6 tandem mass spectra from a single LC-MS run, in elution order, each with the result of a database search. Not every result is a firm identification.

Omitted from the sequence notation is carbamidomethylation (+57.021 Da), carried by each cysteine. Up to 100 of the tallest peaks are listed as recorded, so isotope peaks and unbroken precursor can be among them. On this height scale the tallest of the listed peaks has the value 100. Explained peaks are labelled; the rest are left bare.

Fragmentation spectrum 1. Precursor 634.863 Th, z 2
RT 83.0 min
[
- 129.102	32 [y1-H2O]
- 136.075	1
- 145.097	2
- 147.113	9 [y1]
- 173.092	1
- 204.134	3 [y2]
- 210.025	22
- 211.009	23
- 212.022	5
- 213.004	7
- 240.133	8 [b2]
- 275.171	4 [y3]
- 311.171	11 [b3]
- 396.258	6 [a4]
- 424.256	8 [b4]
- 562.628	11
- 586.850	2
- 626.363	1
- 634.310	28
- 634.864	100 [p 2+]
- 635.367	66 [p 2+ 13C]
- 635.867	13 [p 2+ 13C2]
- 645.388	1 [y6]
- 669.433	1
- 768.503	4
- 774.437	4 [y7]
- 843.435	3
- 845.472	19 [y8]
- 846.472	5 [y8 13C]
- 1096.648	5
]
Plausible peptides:
  [-17.0265]-QKAIAEKIEAGK	very high, 99%
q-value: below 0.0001
Taxon: Pseudomonas putida
Order not fixed by the main ion series: Q1-K2, K7-E9

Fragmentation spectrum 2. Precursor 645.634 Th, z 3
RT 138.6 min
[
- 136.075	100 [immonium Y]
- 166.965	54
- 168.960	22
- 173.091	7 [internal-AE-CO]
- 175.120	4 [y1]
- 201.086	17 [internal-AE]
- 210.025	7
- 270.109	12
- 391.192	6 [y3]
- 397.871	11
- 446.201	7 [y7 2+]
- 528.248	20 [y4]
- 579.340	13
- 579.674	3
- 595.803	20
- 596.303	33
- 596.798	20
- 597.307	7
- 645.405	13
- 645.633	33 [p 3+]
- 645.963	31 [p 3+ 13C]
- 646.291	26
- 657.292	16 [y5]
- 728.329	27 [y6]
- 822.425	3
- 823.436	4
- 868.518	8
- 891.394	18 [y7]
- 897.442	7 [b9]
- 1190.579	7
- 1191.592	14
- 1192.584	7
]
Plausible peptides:
  [-17.0265]-QLSKAEAEGFYAEHSER	high, 90%
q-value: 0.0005
Taxon: Pseudomonas putida
Order not fixed by the main ion series: Q1-G9, S15-E16

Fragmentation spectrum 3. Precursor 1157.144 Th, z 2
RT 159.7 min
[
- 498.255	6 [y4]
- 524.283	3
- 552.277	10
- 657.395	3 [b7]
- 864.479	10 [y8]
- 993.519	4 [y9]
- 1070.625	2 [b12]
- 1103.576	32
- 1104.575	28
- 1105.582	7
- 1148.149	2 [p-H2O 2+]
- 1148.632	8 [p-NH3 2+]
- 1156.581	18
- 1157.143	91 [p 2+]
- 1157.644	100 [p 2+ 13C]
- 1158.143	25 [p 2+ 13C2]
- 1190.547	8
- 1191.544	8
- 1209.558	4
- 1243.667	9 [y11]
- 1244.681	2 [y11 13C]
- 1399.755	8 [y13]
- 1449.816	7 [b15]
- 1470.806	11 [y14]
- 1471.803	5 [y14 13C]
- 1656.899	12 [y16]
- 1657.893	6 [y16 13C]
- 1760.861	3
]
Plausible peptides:
  AKGTSLVSVAGVHIEPLGVYSTK	high, 90%
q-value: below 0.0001
Taxon: Pseudomonas putida
Order not fixed by the main ion series: A1-V7, S8-V9, G11-V12, H13-I14, P16-V19, Y20-K23

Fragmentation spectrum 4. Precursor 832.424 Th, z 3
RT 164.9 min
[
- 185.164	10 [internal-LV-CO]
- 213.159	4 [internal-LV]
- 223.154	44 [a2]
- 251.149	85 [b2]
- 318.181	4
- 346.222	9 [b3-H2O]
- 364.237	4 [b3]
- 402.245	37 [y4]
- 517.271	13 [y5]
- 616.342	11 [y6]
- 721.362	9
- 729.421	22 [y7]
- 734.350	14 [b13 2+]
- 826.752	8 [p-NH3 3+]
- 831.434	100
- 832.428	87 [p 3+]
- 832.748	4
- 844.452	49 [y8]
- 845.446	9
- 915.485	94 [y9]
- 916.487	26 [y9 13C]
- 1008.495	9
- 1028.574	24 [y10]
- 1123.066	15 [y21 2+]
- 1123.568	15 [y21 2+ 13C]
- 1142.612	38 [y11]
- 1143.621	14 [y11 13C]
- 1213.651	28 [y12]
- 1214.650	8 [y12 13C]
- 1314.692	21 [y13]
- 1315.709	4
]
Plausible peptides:
  HLLSMKDNNQTANLADLVDAGVR	very high, 99%
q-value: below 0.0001
Taxon: Pseudomonas putida
Order not fixed by the main ion series: H1-L2, S4-Q10, A20-R23

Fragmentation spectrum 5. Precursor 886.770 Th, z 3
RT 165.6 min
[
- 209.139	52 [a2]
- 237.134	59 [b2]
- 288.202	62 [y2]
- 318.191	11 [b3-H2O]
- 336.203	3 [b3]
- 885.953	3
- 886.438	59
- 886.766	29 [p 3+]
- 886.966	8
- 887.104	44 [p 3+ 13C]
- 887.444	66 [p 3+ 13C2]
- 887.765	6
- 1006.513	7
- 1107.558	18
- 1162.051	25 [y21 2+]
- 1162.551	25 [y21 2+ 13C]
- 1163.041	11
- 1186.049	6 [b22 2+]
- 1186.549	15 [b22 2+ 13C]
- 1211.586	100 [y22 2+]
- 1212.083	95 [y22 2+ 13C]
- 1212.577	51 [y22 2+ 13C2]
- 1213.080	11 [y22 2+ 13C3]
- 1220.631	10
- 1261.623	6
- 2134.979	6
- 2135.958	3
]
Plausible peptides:
  HVVGSTSMDQVLTEGREQMAVDIR	low, 60%

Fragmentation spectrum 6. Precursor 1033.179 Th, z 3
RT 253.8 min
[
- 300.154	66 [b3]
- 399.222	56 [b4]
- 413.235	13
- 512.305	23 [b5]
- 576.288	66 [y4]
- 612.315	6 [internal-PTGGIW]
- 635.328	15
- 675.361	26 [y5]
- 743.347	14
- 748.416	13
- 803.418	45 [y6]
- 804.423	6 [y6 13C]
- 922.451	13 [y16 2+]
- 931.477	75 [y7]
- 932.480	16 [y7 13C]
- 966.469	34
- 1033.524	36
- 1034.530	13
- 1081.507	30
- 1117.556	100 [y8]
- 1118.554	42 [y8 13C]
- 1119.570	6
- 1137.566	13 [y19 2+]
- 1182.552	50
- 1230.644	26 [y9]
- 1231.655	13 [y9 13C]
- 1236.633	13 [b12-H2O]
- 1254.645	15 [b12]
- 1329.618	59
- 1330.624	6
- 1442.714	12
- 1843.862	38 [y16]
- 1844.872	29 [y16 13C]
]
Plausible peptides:
  AEVVLPTGGIWMPDSGDAALWQQVCQLR	high, 90%
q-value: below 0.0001
Taxon: Pseudomonas putida
Order not fixed by the main ion series: A1-V3, P6-G9, I10-M12, P13-A19, C25-R28

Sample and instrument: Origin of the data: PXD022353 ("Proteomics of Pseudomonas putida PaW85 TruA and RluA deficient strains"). Biological source: Pseudomonas putida KT2440. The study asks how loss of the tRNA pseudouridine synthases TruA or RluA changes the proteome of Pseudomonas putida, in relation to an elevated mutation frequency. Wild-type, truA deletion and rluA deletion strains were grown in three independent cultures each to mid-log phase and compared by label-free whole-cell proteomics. Conditions of this sample: strain: PaW85 (KT2440 isogenic); material: whole cells; genotype: rluA deletion; medium: M9 glucose + casamino acids; time: mid-log phase. Cleaved with trypsin. The instrument in this experiment was LTQ Orbitrap XL.